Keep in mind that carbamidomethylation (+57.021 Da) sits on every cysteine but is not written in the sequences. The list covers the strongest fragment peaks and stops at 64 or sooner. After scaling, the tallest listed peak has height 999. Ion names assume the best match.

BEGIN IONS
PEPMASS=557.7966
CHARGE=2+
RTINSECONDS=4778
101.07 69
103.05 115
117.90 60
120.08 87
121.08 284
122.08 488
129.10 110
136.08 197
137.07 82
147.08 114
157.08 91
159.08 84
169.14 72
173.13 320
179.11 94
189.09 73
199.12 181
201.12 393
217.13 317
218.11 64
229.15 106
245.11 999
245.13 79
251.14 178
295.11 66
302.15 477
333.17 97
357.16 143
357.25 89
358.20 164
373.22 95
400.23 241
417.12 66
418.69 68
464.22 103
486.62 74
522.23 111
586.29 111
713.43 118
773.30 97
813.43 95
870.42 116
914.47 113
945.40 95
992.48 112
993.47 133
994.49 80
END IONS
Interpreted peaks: 400.23 is y(3), 586.29 is y(5), 813.43 is y(8), 914.47 is y(9), 201.12 is b(2), 173.13 is a(2), 101.07 is immonium Q
Best hit: SLTGGLADPQR
Confidence: 65%
Measured neutral mass: 1113.579 Da

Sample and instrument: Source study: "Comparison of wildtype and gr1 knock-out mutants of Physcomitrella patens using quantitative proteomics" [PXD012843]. organism=Physcomitrium patens. Sample conditions: material: protonema; treatment: high light; time: 1 h; mixed genotypes: wild type background (plastid roGFP2 sensor line) and gr1 knockout. Protease used: trypsin. Instrument: Q Exactive (fragmentation by HCD).